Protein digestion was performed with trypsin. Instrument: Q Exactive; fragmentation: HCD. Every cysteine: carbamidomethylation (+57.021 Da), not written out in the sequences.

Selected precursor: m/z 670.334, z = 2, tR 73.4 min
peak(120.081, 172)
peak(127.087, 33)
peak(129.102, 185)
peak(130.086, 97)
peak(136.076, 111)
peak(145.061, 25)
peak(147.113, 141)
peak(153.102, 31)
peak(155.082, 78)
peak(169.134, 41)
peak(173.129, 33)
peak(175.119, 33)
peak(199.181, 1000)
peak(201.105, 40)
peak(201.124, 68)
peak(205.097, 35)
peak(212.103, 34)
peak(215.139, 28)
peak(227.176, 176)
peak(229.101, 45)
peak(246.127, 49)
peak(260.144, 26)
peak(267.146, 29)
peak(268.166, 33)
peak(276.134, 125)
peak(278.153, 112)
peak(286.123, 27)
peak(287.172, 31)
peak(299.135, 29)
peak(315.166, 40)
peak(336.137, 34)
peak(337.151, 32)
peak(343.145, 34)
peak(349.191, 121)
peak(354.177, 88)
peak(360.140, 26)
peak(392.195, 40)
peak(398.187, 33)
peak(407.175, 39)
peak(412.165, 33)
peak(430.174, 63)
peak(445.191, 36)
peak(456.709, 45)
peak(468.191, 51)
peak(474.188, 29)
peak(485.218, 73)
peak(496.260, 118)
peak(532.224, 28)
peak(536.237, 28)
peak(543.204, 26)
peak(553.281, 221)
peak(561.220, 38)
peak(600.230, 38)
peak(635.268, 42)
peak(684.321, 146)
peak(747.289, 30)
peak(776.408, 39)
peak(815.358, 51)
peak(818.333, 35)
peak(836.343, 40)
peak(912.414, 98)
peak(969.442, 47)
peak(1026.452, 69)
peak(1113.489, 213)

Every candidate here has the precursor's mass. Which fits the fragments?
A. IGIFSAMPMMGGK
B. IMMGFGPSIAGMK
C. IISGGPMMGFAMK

(C)
Count of matched b and y ions: 2 for A, 2 for B and 14 for C.

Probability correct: 99%
Interpreted peaks: 199.181 -> a2, 553.281 -> y5, 1113.489 -> y11, 129.102 -> y1-H2O, 227.176 -> b2, 120.081 -> F immonium, 684.321 -> y6, 147.113 -> y1, 276.134 -> internal-GFA, 349.191 -> y3, 496.260 -> y4, 278.153 -> y2, 912.414 -> y8, 130.086 -> y1-NH3, 155.082 -> internal-GP, 485.218 -> y9^2, 1026.452 -> y10, 201.124 -> internal-IS, 815.358 -> y7, 969.442 -> y9, 229.101 -> internal-PM, 456.709 -> y8^2, 635.268 -> internal-PMMGFA, 201.105 -> internal-PM-CO, 315.166 -> internal-ISGG, 407.175 -> internal-MGFA, 205.097 -> internal-GF, 212.103 -> internal-GGP, 336.137 -> internal-MGF, 343.145 -> internal-GGPM, 127.087 -> internal-GP-CO, 173.129 -> internal-IS-CO, 299.135 -> internal-SGGP, 286.123 -> internal-GPM, 260.144 -> y2-H2O, 360.140 -> internal-PMM, 145.061 -> internal-SG